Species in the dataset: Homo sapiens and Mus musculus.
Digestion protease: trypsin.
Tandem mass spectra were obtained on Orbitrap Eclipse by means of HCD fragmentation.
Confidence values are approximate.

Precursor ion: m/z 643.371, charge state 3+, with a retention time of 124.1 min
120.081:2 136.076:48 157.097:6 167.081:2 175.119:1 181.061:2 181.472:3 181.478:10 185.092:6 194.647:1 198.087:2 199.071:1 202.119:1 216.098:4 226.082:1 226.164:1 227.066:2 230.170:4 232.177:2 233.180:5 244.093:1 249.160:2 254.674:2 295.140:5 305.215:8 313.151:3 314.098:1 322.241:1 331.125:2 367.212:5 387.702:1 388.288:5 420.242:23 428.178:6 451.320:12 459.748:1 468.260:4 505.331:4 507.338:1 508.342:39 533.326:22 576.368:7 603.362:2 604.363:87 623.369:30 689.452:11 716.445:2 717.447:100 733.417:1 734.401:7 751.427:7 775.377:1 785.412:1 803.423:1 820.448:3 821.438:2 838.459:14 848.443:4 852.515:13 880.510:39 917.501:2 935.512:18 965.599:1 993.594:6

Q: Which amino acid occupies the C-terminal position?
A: Lysine, symbol K.

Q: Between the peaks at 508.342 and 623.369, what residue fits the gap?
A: The spacing comes out at 115.027. That corresponds to aspartate (D), residue mass 115.027.

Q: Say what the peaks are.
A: 451.320 = y1+, 226.164 = y1++, 508.342 = y2+, 254.674 = y2++, 623.369 = y3+, 751.427 = y4+, 838.459 = y5+, 935.512 = y6+, 468.260 = y6++, 420.242 = b1+, 533.326 = b2+, 604.363 = b3+, 717.447 = b4+, 880.510 = b5+, 993.594 = b6+, 733.417 = y4-H2O+, 734.401 = y4-NH3+, 367.212 = y4-H2O++, 820.448 = y5-H2O+, 821.438 = y5-NH3+, 917.501 = y6-H2O+, 459.748 = y6-NH3++, 505.331 = a2+, 576.368 = a3+, 689.452 = a4+, 852.515 = a5+, 965.599 = a6+, 157.097 = internal PS-CO, 167.081 = internal PS-H2O, 185.092 = internal PS, 198.087 = internal SQ-H2O, 216.098 = internal SQ, 244.093 = internal QD, 295.140 = internal PSQ-H2O, 313.151 = internal PSQ, 331.125 = internal SQD, 428.178 = internal PSQD, 136.076 = immonium Y, 305.215 = intact tag

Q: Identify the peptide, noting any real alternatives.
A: (+304.21)-DLALYLPSQDGK(+304.21) (confident)